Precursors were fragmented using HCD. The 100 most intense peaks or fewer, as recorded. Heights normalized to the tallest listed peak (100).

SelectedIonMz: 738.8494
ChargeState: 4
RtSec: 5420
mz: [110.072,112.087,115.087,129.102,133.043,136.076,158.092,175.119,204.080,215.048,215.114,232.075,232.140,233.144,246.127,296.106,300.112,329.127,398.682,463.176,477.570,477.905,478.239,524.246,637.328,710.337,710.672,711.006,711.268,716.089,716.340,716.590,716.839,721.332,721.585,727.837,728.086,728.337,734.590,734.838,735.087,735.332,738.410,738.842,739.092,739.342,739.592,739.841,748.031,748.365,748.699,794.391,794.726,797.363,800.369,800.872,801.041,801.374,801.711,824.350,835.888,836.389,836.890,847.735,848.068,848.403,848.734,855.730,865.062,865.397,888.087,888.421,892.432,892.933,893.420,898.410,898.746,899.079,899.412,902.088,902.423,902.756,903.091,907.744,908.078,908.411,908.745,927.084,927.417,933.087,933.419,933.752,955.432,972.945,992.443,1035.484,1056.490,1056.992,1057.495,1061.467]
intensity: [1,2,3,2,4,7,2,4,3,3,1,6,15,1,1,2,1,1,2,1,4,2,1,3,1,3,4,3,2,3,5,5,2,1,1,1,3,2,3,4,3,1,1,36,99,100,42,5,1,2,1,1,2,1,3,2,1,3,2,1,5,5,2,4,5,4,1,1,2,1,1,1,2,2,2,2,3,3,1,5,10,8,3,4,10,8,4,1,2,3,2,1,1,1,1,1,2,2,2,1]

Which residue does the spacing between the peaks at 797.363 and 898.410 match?
A residue mass of 101.048, that of threonine (T), matches the observed gap of 101.047.

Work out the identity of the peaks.
* 175.119 = y1 +R
* 232.140 = y2 +G
* 524.246 = y4 +YQ(deam)
* 637.328 = y5 +I
* 797.363 = y6 +C(cam)
* 898.410 = y7 +T
* 955.432 = y8 +G
* 477.570 = y11^3 +RRY
* 710.337 = y18^3
* 748.031 = y19^3 +I
* 232.075 = b2 +AC(cam)
* 711.268 = b5 +YC(cam)R
* 824.350 = b6 +I
* 992.443 = b8 +PA
* 907.744 = b22^3
* 158.092 = y1-NH3
* 215.114 = y2-NH3
* 800.369 = y13-NH3^2
* 835.888 = y14-NH3^2
* 892.432 = y15-NH3^2
* 1056.490 = y18-NH3^2
* 204.080 = a2
* 734.590 = p-NH3^4
* 738.842 = p^4
* 329.127 = int PAC(cam)
* 478.239 = int RYGT
* 112.087 = imm(R-NH3)
* 133.043 = imm(C(cam))
* 136.076 = imm(Y)
* 233.144 = y2 isotope
* 477.905 = y11^3 isotope
* 710.672 = y18^3 isotope
* 711.006 = y18^3 2nd isotope
* 734.838 = p-NH3^4 isotope
* 735.087 = p-NH3^4 2nd isotope
* 735.332 = p-NH3^4 3rd isotope
* 739.092 = p^4 isotope
* 739.342 = p^4 2nd isotope
* 739.592 = p^4 3rd isotope
* 748.365 = y19^3 isotope
* 748.699 = y19^3 2nd isotope
* 800.872 = y13-NH3^2 isotope
* 801.374 = y13-NH3^2 2nd isotope
* 836.389 = y14-NH3^2 isotope
* 836.890 = y14-NH3^2 2nd isotope
* 892.933 = y15-NH3^2 isotope
* 899.412 = y7 isotope
* 908.078 = b22^3 isotope
* 908.411 = b22^3 2nd isotope
* 908.745 = b22^3 3rd isotope
* 1056.992 = y18-NH3^2 isotope
* 1057.495 = y18-NH3^2 2nd isotope

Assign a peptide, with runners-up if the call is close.
AC(cam)YC(cam)RIPAC(cam)IAGERRYGTC(cam)IYQ(deam)GR (99%)

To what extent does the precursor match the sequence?
The theoretical value, m/z 738.8426, yields a relative error of +9.3 ppm.

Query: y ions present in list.
y1, y2, y4, y5, y6, y7, y8, y11, y18 and y19.

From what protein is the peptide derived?
Neutrophil defensin 1 (DEFA1, P59665), residues 65 to 88.